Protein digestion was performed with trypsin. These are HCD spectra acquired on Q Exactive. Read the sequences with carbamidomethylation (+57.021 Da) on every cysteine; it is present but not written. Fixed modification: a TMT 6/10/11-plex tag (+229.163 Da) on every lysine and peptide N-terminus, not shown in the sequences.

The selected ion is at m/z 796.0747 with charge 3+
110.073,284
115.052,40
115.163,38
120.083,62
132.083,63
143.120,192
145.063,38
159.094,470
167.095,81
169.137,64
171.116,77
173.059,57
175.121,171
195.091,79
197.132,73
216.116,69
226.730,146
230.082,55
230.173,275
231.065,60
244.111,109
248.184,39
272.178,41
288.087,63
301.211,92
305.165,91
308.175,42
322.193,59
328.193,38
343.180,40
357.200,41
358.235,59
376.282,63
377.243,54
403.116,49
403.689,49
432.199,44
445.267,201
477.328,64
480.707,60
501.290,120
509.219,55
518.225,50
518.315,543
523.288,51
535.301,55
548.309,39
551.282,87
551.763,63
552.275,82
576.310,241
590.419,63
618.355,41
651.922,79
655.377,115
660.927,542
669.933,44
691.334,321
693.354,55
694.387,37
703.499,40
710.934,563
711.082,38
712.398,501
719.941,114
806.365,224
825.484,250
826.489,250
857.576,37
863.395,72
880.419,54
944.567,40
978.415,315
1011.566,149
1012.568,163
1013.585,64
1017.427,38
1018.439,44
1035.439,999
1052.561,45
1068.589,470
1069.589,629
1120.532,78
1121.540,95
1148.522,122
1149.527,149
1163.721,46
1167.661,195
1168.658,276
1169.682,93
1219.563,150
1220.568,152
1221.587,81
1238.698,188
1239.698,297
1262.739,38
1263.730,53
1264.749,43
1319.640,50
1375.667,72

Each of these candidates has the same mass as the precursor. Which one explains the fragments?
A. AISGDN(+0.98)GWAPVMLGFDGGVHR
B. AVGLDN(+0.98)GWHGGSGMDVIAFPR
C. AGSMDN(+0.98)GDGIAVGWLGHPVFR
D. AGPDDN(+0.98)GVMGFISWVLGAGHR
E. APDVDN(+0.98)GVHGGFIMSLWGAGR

Option C. The counts of b and y ions that match are 2 for A, 5 for B, 23 for C, 4 for D and 2 for E.

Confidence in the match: firm
Assignments: 175.121 is y1; 322.193 is y2; 518.315 is y4; 655.377 is y5; 328.193 is y5²⁺; 712.398 is y6; 825.484 is y7; 1011.566 is y8; 1068.589 is y9; 1167.661 is y10; 1238.698 is y11; 301.211 is b1; 358.235 is b2; 445.267 is b3; 576.310 is b4; 691.334 is b5; 806.365 is b6; 863.395 is b7; 978.415 is b8; 1035.439 is b9; 1148.522 is b10; 1219.563 is b11; 1375.667 is b13; 305.165 is y2-NH3; 501.290 is y4-NH3; 1017.427 is b9-H2O; 548.309 is a4; 1120.532 is a10; 143.120 is int. GI-CO; 145.063 is int. GS; 167.095 is int. GH-CO; 169.137 is int. PV-CO; 171.116 is int. GI; 173.059 is int. N(+0.98)G; 195.091 is int. GH; 197.132 is int. PV; 216.116 is int. GW-CO; 230.082 is int. GDG; 231.065 is int. DN(+0.98); 244.111 is int. GW; 288.087 is int. DN(+0.98)G; 308.175 is int. LGH; 343.180 is int. VGW; 357.200 is int. GWL; 403.116 is int. DN(+0.98)GD; 110.073 is Imm-H; 120.083 is Imm-F; 159.094 is Imm-W; 230.173 is whole tag; 826.489 is y7 13C; 1012.568 is y8 13C; 1013.585 is y8 13C2; 1018.439 is b9-H2O 13C; 1069.589 is y9 13C; 1121.540 is a10 13C; 1149.527 is b10 13C; 1168.658 is y10 13C; 1220.568 is b11 13C; 1221.587 is b11 13C2